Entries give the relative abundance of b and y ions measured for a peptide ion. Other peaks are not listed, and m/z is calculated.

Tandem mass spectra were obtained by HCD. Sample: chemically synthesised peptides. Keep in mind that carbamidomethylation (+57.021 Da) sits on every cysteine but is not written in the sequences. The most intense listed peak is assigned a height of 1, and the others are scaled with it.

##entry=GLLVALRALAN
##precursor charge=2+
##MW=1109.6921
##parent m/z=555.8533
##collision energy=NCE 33
978.646|0.220 = b10
940.594|0.170 = y9
907.609|0.200 = b9
827.510|0.680 = y8
794.525|0.100 = b8
728.441|1.000 = y7
723.488|0.060 = b7
657.404|0.310 = y6
544.320|0.120 = y5
454.302|0.030 = b5
383.265|0.050 = b4
284.197|0.570 = b3
204.098|0.250 = y2
171.113|0.310 = b2
133.061|0.290 = y1

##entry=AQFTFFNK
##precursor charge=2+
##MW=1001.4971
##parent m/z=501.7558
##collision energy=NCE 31
803.409|1.000 = y6
656.340|0.370 = y5
555.293|0.260 = y4
448.219|0.030 = b4
408.224|0.350 = y3
347.171|0.060 = b3
328.674|0.010 = y5^2
261.156|0.360 = y2
200.103|0.820 = b2
147.113|0.080 = y1

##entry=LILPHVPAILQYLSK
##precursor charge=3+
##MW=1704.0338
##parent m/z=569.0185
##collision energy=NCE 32
1365.789|0.010 = y12
1268.736|0.050 = y11
1131.677|0.120 = y10
1067.698|0.020 = b10
1032.609|1.000 = y9
954.614|0.100 = b9
935.556|0.080 = y8
864.519|0.120 = y7
841.529|0.190 = b8
796.482|0.040 = y14^2
751.435|0.310 = y6
739.940|0.170 = y13^2
683.398|0.240 = y12^2
673.440|0.170 = b6
638.351|0.220 = y5
634.872|0.150 = y11^2
574.371|0.120 = b5
566.342|0.020 = y10^2
516.808|0.230 = y9^2
510.292|0.200 = y4
437.312|0.010 = b4
421.268|0.030 = b8^2
376.221|0.030 = y6^2
347.229|0.080 = y3
340.259|0.020 = b3
337.223|0.020 = b6^2
287.689|0.060 = b5^2
234.145|0.190 = y2
227.175|0.440 = b2
147.113|0.060 = y1

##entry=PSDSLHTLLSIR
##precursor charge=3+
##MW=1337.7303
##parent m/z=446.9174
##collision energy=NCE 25
839.510|0.080 = y7
702.451|0.400 = y6
637.294|0.050 = b6
621.346|1.000 = y11^2
601.403|0.280 = y5
577.830|0.240 = y10^2
520.317|0.070 = y9^2
500.235|0.070 = b5
488.319|0.340 = y4
482.759|0.020 = b9^2
476.801|0.020 = y8^2
426.217|0.080 = b8^2
420.259|0.150 = y7^2
387.151|0.040 = b4
375.235|0.150 = y3
369.674|0.260 = b7^2
319.151|0.310 = b6^2
300.119|0.040 = b3
288.203|0.010 = y2
185.092|0.070 = b2
175.119|0.050 = y1

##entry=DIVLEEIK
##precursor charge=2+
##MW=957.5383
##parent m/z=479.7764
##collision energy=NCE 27
730.435|1.000 = y6
631.366|0.479 = y5
518.282|0.169 = y4
389.239|0.042 = y3
365.721|0.042 = y6^2
328.187|0.099 = b3
260.197|0.099 = y2
229.118|0.493 = b2
147.113|0.028 = y1

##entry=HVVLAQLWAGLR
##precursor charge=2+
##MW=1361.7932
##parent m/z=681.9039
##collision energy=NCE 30
1225.742|0.160 = y11
1126.673|1.000 = y10
1027.605|0.370 = y9
914.521|0.250 = y8
843.484|0.150 = y7
761.467|0.030 = b7
715.425|0.070 = y6
648.383|0.030 = b6
602.341|0.070 = y5
520.324|0.070 = b5
449.287|0.090 = b4
416.262|0.040 = y4
345.224|0.020 = y3
336.203|0.190 = b3
237.135|0.650 = b2
175.119|0.060 = y1

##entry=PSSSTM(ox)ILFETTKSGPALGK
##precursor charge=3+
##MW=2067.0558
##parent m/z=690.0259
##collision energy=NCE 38
1348.747|0.270 = y13
1235.663|0.490 = y12
1088.595|0.380 = y11
959.552|0.510 = y10
942.493|0.060 = y18^2
858.504|0.340 = y9
833.407|0.180 = b8
757.457|0.320 = y8
720.323|0.360 = b7
674.877|0.050 = y13^2
629.362|1.000 = y7
618.335|0.110 = y12^2
607.239|0.380 = b6
542.330|0.470 = y6
485.308|0.330 = y5
480.280|0.040 = y10^2
460.204|0.060 = b5
388.255|0.040 = y4
379.232|0.060 = y8^2
359.156|0.170 = b4
317.218|0.380 = y3
272.124|0.150 = b3
204.134|0.900 = y2
185.092|0.710 = b2
147.113|0.490 = y1

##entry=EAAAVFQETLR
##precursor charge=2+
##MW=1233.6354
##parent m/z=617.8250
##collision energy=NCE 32
1034.563|0.160 = y9
963.526|0.250 = y8
892.489|0.460 = y7
793.420|1.000 = y6
646.352|0.250 = y5
518.293|0.110 = y4
442.230|0.020 = b5
397.214|0.040 = y6^2
389.251|0.070 = y3
343.161|0.120 = b4
288.203|0.020 = y2
272.124|0.170 = b3
201.087|0.140 = b2
175.119|0.070 = y1

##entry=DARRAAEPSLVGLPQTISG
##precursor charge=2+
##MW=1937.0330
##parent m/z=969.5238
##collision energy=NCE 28
1336.733|0.040 = b13
1168.657|0.080 = y12
1166.628|0.020 = b11
932.008|0.100 = b18^2
912.010|1.000 = y18^2
888.492|0.130 = b17^2
876.492|0.040 = y17^2
831.950|0.110 = b16^2
781.426|0.070 = b15^2
772.420|0.030 = y8
770.390|0.200 = b7
668.870|0.090 = b13^2
641.348|0.020 = b6
612.328|0.040 = b12^2
602.314|0.260 = y6
499.274|0.020 = b4
343.172|0.020 = b3

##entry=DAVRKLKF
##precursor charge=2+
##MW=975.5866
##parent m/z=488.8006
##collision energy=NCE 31
683.420|0.590 = b6
570.336|0.260 = b5
431.287|0.250 = y7^2
406.261|1.000 = b7^2
342.214|0.100 = b6^2
294.181|0.180 = y2
187.071|0.130 = b2
166.086|0.460 = y1

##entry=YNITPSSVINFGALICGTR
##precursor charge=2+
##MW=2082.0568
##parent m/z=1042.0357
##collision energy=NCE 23
1692.874|0.080 = y16
1591.826|0.650 = y15
1590.853|0.040 = b15
1494.773|0.040 = y14
1477.769|0.040 = b14
1407.741|0.060 = y13
1364.684|0.040 = b13
1320.709|0.090 = y12
1293.647|0.010 = b12
1236.626|0.090 = b11
1221.641|0.300 = y11
1108.557|0.350 = y10
1089.557|0.070 = b10
994.514|0.150 = y9
975.515|0.160 = b9
960.504|0.030 = y18^2
903.483|0.150 = y17^2
862.430|0.170 = b8
847.445|0.640 = y8
846.941|0.440 = y16^2
796.417|1.000 = y15^2
790.424|0.050 = y7
763.362|0.060 = b7
719.387|0.130 = y6
676.330|0.040 = b6
606.303|0.150 = y5
589.298|0.010 = b5
493.219|0.290 = y4
492.245|0.770 = b4
391.198|0.290 = b3
333.188|0.080 = y3
278.114|0.300 = b2
175.119|0.040 = y1

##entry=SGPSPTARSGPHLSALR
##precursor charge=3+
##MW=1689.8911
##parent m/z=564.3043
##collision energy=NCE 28
898.438|0.020 = b10
802.437|0.020 = y16^2
773.926|0.140 = y15^2
725.400|0.340 = y14^2
696.415|0.020 = y6
681.884|1.000 = y13^2
633.357|0.050 = y12^2
623.320|0.020 = b13^2
582.833|0.020 = y11^2
566.778|0.050 = b12^2
559.356|0.070 = y5
446.272|0.060 = y4
397.238|0.010 = y7^2
329.146|0.050 = b4
242.114|0.040 = b3
175.119|0.020 = y1
145.061|0.030 = b2